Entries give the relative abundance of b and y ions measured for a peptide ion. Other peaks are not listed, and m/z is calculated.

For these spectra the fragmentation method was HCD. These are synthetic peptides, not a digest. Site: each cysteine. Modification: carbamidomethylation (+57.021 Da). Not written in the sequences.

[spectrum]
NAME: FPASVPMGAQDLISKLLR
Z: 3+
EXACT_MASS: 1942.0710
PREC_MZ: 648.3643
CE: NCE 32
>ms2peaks
[175.119,27] <y1>;[245.128,72] <b2>;[288.203,6] <y2>;[308.711,7] <y5^2>;[316.166,41] <b3>;
[365.253,15] <y6^2>;[401.287,27] <y3>;[403.198,33] <b4>;[421.795,18] <y7^2>;[479.308,5] <y8^2>;
[502.266,40] <b5>;[529.382,20] <y4>;[543.338,7] <y9^2>;[607.367,87] <y11^2>;[616.414,134] <y5>;
[672.887,69] <y12^2>;[721.413,999] <y13^2>;[729.498,94] <y6>;[730.359,6] <b7>;[770.948,94] <y14^2>;
[771.903,6] <b15^2>;[787.381,16] <b8>;[814.464,73] <y15^2>;[842.582,57] <y7>;[849.982,124] <y16^2>;
[898.509,25] <y17^2>;[957.609,82] <y8>;[1085.668,46] <y9>;[1101.503,23] <b11>;[1156.705,8] <y10>;
[1213.726,74] <y11>;[1344.767,26] <y12>;[1441.820,48] <y13>

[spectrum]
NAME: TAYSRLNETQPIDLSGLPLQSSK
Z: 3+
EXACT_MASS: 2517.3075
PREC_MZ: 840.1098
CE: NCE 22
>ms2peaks
[147.113,49] <y1>;[321.177,121] <y3>;[449.235,60] <y4>;[518.757,67] <b9^2>;[582.786,401] <b10^2>;
[631.312,279] <b11^2>;[659.372,999] <y6>;[677.882,947] <y13^2>;[687.854,258] <b12^2>;[741.912,84] <y14^2>;
[745.368,609] <b13^2>;[772.456,166] <y7>;[801.910,412] <b14^2>;[829.478,733] <y8>;[845.426,317] <b15^2>;
[873.936,152] <b16^2>;[916.510,753] <y9>;[930.479,262] <b17^2>;[1029.594,207] <y10>;[1036.506,240] <b9>;
[1144.621,454] <y11>;[1164.564,783] <b10>;[1257.705,53] <y12>;[1354.758,280] <y13>

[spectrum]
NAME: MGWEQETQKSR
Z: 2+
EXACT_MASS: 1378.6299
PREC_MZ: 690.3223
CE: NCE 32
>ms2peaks
[175.119,357] <y1>;[189.069,102] <b2>;[262.151,312] <y2>;[375.149,405] <b3>;[390.246,229] <y3>;
[438.730,57] <y7^2>;[503.252,151] <y8^2>;[504.191,240] <b4>;[518.305,150] <y4>;[596.291,420] <y9^2>;
[619.352,579] <y5>;[624.802,683] <y10^2>;[748.395,726] <y6>;[761.292,34] <b6>;[876.453,999] <y7>;
[1005.496,953] <y8>;[1191.575,113] <y9>;[1248.597,188] <y10>

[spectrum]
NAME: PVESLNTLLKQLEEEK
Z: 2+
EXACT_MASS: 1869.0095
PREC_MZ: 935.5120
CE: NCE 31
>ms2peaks
[147.113,270] <y1>;[197.128,999] <b2>;[276.155,365] <y2>;[326.171,898] <b3>;[405.198,267] <y3>;
[413.203,672] <b4>;[508.785,14] <y8^2>;[526.287,190] <b5>;[534.241,338] <y4>;[612.353,94] <b11^2>;
[615.851,26] <y10^2>;[640.330,258] <b6>;[647.325,319] <y5>;[668.895,20] <b12^2>;[672.872,48] <y11^2>;
[729.414,63] <y12^2>;[733.417,34] <b13^2>;[741.378,187] <b7>;[772.930,244] <y13^2>;[775.383,395] <y6>;
[797.938,45] <b14^2>;[837.451,557] <y14^2>;[854.462,173] <b8>;[862.459,50] <b15^2>;[886.986,180] <y15^2>;
[903.478,692] <y7>;[967.546,121] <b9>;[1016.562,556] <y8>;[1095.641,55] <b10>;[1129.646,319] <y9>;
[1223.699,90] <b11>;[1230.694,327] <y10>;[1336.783,78] <b12>;[1344.737,557] <y11>;[1457.821,159] <y12>;
[1465.826,70] <b13>;[1544.853,221] <y13>;[1594.869,54] <b14>;[1673.896,206] <y14>;[1723.911,25] <b15>;
[1772.964,27] <y15>

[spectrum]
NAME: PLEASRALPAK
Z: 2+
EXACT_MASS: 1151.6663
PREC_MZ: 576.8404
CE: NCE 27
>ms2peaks
[147.113,251] <y1>;[211.144,270] <b2>;[218.150,23] <y2>;[315.203,823] <y3>;[340.187,155] <b3>;
[363.201,15] <b7^2>;[411.224,23] <b4>;[419.743,136] <b8^2>;[428.287,47] <y4>;[468.269,161] <b9^2>;
[471.772,118] <y9^2>;[503.788,135] <b10^2>;[528.314,186] <y10^2>;[654.357,19] <b6>;[655.425,14] <y6>;
[725.394,63] <b7>;[742.457,81] <y7>;[813.494,217] <y8>;[838.478,999] <b8>;[935.531,14] <b9>;
[942.537,682] <y9>;[1006.568,330] <b10>;[1055.621,207] <y10>

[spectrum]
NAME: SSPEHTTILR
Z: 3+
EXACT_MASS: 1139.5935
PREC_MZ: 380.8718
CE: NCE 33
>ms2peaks
[175.071,419] <b2>;[175.119,546] <y1>;[288.203,325] <y2>;[370.724,553] <y6^2>;[401.287,332] <y3>;
[435.246,74] <y7^2>;[483.772,176] <y8^2>;[502.335,582] <y4>;[527.288,28] <y9^2>;[603.382,999] <y5>;
[740.441,553] <y6>;[869.484,245] <y7>

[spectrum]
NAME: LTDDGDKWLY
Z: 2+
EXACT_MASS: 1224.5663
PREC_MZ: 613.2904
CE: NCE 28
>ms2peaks
[182.081,878] <y1>;[215.139,638] <b2>;[295.165,293] <y2>;[330.166,52] <b3>;[445.193,87] <b4>;
[466.211,102] <b8^2>;[481.245,27] <y3>;[502.214,21] <b5>;[522.753,65] <b9^2>;[556.748,71] <y9^2>;
[609.340,82] <y4>;[617.241,85] <b6>;[724.366,44] <y5>;[745.336,174] <b7>;[781.388,234] <y6>;
[896.415,257] <y7>;[931.416,914] <b8>;[1011.442,999] <y8>;[1044.500,617] <b9>;[1112.490,467] <y9>